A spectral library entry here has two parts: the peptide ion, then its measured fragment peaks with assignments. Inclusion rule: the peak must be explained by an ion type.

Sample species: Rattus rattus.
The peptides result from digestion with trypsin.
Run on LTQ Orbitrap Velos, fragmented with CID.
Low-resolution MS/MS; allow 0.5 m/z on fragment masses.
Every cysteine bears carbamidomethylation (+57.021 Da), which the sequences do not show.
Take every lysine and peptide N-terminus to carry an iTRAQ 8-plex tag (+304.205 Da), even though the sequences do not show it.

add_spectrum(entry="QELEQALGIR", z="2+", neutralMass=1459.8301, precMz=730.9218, mz_array=np.array([345.3,405.4,433.3,434.3,529.2,534.3,562.3,639.3,640.5,657.4,675.4,768.5,786.5,804.5,805.6,899.6,900.6,932.6,933.7,1003.6,1004.6,1010.6,1028.6,1029.6,1116.6,1156.6,1157.6,1173.7,1174.7]), intensity_array=np.array([9,7,45,14,17,8,35,8,10,39,23,8,35,31,6,68,24,14,7,18,9,15,65,22,13,100,49,12,7]), ann=["y3","a1","b1","b1+i","y5","a2","b2","y6-H2O","y6-NH3","y6","b3","y7-H2O","y7","b4","b4+i","y8","y8+i","b5","b5+i","b6","b6+i","y9-H2O","y9","y9+i","b7","b8-NH3","b8-NH3+i","b8","b8+i"])
Probability correct: 99%

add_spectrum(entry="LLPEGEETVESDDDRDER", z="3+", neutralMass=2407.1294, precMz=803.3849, mz_array=np.array([286.2,288.3,304.2,390.4,418.4,503.4,531.3,532.4,575.2,690.4,757.6,903.5,939.8,943.5,996.3,1007.5,1053.3,1072.7,1119.4,1401.8]), intensity_array=np.array([16,15,100,6,36,8,24,3,4,6,5,3,14,6,11,4,54,4,3,4]), ann=["y2-H2O","y4^2","y2","a1","b1","a2","b2","b2+i","y4","y5","b4","y7-NH3","y16^2","b6","y17^2","y8","b16^2","b7","y9-NH3","b10"])
Probability correct: 99%

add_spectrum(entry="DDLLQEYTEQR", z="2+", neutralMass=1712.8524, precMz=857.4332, mz_array=np.array([285.3,286.2,303.2,420.4,535.2,620.4,696.4,1018.8,1066.6,1179.6,1182.0,1294.7,1295.7,1393.8]), intensity_array=np.array([12,53,100,20,18,50,9,9,9,11,8,12,12,14]), ann=["y2-H2O","y2-NH3","y2","b1","b2","a3","y5","b6","y8","y9","b7","y10","y10+i","b9-H2O"])
Probability correct: 99%

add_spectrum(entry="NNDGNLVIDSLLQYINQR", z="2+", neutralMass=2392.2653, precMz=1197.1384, mz_array=np.array([417.3,419.4,530.4,648.3,649.4,693.5,802.4,803.6,819.5,820.5,821.6,822.7,914.6,915.7,932.6,933.6,934.7,935.7,1014.6,1030.8,1031.6,1032.7,1047.8,1117.7,1127.7,1134.7,1135.7,1144.8,1145.8,1232.7,1242.7,1249.7,1250.6,1259.7,1260.7,1345.8,1346.8,1362.8,1363.8,1431.9,1459.7,1461.8,1462.8,1572.8,1574.0,1574.9,1575.9,1689.0,1700.9,1702.0,1729.0,1746.0,1747.0,1861.1]), intensity_array=np.array([5,5,4,34,5,16,6,7,22,4,21,4,4,7,33,8,21,8,10,4,30,8,8,5,4,100,34,11,6,5,10,36,9,44,28,5,5,44,22,4,6,25,12,14,5,7,6,4,13,5,5,68,32,5]), ann=["y3","b1","y4","b3","b3+i","y5","b5-NH3","y6-H2O","b5","b5+i","y6","y6+i","b6-H2O","b6-NH3","b6","b6+i","y7","y7+i","b7-NH3","y8-NH3","b7","b7+i","y8","y9-NH3","b8-NH3","y9","y9+i","b8","b8+i","y10-NH3","b9-NH3","y10","y10+i","b9","b9+i","y11-NH3","b10","y11","y11+i","a11","b11","y12","y12+i","b12","b12+i","y13","y13+i","y14","b13","b13+i","y15-NH3","y15","y15+i","y16"])
Probability correct: 99%